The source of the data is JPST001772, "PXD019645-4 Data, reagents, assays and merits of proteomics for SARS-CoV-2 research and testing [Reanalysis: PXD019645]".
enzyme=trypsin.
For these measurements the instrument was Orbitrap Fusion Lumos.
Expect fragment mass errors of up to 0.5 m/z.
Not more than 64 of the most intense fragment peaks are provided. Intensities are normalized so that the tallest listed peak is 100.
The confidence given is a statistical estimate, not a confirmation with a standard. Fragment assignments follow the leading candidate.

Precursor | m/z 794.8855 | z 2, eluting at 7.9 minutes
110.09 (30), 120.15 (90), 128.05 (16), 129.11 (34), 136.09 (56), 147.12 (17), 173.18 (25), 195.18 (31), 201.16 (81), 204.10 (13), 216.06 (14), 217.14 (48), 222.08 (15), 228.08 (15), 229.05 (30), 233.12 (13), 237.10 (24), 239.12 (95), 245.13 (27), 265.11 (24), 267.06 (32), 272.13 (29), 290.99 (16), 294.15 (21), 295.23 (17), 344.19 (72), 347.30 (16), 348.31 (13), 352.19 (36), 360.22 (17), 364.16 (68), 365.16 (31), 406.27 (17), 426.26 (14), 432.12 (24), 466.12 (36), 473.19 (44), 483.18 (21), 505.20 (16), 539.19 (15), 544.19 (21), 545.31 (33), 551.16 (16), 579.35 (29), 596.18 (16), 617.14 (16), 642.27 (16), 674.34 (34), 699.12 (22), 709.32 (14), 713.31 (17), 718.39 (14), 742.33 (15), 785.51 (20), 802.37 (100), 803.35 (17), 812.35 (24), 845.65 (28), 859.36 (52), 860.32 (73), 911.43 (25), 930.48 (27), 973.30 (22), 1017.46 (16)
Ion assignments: 201.16 is a2, 229.05 is b2, 272.13 is y2, 344.19 is b3, 432.12 is y3, 473.19 is b4, 544.19 is a5, 545.31 is y4, 674.34 is y5, 802.37 is y6, 803.35 is y6 13C, 930.48 is y7, 1017.46 is y8
Ranking: {"DLDEVSKQELC(cam)PR": 0.99}
Mods: carbamidomethylation on C11 | Theoretical neutral mass: 1587.7563 Da | Mass error: +0.1 ppm | Explained intensity: 28% | Neutral mass: 1587.756 Da